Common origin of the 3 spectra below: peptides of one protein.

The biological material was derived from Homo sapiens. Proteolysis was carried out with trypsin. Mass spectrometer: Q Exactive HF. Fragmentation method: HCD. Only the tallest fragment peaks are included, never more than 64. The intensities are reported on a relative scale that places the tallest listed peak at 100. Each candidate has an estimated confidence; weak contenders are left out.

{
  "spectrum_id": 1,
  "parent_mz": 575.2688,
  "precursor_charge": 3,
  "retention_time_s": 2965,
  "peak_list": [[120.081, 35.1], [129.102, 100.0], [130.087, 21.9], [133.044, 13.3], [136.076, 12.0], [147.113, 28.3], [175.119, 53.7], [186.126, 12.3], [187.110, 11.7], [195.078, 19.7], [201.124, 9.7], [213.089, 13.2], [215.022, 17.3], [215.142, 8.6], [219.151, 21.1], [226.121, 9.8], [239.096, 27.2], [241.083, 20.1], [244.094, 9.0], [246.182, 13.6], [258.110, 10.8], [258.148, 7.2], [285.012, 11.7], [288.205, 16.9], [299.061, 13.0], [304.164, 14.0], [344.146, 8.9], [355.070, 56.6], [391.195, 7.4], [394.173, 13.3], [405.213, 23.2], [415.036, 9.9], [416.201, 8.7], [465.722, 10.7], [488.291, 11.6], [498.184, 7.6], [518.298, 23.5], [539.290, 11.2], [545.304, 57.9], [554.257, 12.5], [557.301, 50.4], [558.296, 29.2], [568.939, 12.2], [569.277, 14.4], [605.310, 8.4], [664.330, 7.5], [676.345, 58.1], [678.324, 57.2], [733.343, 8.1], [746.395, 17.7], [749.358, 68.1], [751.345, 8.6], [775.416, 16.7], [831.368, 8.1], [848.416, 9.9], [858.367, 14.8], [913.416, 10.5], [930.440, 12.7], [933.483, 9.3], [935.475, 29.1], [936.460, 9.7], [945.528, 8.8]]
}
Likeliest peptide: GSSGNASEVSVAC(cam)LTER, 99%
Assigned peaks: 133.044 = imm(C(cam)); 175.119 = y1; 258.148 = int SVA; 304.164 = y2; 405.213 = y3; 416.201 = y7-NH3^2; 518.298 = y4; 678.324 = y5; 749.358 = y6; 848.416 = y7; 858.367 = b10-H2O; 935.475 = y8

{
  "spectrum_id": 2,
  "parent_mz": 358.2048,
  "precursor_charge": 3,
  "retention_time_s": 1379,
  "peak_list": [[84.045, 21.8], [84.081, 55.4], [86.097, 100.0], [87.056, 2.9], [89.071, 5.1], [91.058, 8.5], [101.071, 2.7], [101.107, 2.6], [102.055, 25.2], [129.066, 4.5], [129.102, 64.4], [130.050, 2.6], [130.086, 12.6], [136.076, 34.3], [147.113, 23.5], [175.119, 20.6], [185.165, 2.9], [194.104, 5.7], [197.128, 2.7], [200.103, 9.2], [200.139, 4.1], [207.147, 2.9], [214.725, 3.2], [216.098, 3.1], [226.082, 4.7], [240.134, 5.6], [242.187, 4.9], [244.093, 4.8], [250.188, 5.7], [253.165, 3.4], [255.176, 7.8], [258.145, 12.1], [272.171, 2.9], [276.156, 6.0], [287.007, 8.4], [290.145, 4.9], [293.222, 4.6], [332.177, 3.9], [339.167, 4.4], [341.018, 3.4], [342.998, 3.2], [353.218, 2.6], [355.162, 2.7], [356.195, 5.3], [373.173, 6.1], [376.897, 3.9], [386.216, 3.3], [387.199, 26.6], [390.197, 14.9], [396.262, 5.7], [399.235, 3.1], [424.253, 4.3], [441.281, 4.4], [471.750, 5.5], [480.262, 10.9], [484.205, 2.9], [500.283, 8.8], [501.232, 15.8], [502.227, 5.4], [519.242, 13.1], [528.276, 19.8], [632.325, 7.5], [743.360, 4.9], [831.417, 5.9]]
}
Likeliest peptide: LKAQLENEK, 99%
Assigned peaks: 84.045 = imm(E-H2O); 84.081 = imm(K-NH3); 86.097 = imm(L/I); 87.056 = imm(N); 101.071 = imm(Q); 101.107 = imm(K); 102.055 = imm(E); 129.102 = y1-H2O; 130.086 = y1-NH3; 147.113 = y1; 242.187 = b2; 258.145 = y2-H2O; 276.156 = y2; 373.173 = y3-NH3; 390.197 = y3; 424.253 = b4-NH3; 441.281 = b4; 471.750 = y8-NH3^2; 480.262 = y8^2; 501.232 = y4-H2O; 519.242 = y4; 632.325 = y5; 743.360 = y6-NH3; 831.417 = y7

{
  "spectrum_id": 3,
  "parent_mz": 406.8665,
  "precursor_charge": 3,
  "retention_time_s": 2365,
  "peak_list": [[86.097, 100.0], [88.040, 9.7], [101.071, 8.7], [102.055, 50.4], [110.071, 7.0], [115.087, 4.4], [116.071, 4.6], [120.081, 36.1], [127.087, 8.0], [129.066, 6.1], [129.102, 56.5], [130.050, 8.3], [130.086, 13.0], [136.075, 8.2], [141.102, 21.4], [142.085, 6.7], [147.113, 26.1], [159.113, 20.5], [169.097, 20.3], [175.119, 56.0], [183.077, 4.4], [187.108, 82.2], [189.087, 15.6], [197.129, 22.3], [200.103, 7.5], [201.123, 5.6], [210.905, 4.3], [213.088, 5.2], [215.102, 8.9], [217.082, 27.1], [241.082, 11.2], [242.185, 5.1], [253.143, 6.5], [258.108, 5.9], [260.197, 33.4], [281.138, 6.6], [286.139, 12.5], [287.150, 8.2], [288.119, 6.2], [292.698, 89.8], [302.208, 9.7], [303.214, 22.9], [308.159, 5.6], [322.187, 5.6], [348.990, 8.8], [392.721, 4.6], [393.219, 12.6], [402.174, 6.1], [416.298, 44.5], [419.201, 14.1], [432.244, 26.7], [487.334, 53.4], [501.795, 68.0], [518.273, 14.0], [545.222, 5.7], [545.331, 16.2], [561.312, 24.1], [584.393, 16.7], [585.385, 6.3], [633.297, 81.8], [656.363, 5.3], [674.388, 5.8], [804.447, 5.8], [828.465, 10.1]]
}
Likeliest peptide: SEAQEEIGDLK, 99%
Assigned peaks: 86.097 = imm(L/I); 88.040 = imm(D); 101.071 = imm(Q); 102.055 = imm(E); 129.102 = y1-H2O; 130.086 = y1-NH3; 147.113 = y1; 189.087 = a2; 217.082 = b2; 242.185 = y2-H2O; 260.197 = y2; 286.139 = int IGD; 288.119 = b3; 432.244 = y4; 545.222 = b5; 545.331 = y5; 656.363 = y6-H2O
Likely co-fragmented peptide: DVFRDPALKR (3+), giving 175.119 = y1; 215.102 = b2; 303.214 = y2; 416.298 = y3; 487.334 = y4; 518.273 = b4; 633.297 = b5

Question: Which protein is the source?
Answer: Cytospin-A (SPECC1L, Q69YQ0).

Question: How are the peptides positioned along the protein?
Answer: GSSGNASEVSVACLTER (383-399), LKAQLENEK (579-587), SEAQEEIGDLK (765-775).

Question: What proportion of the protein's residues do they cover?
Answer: 37 of 1117 amino acid residues (3%).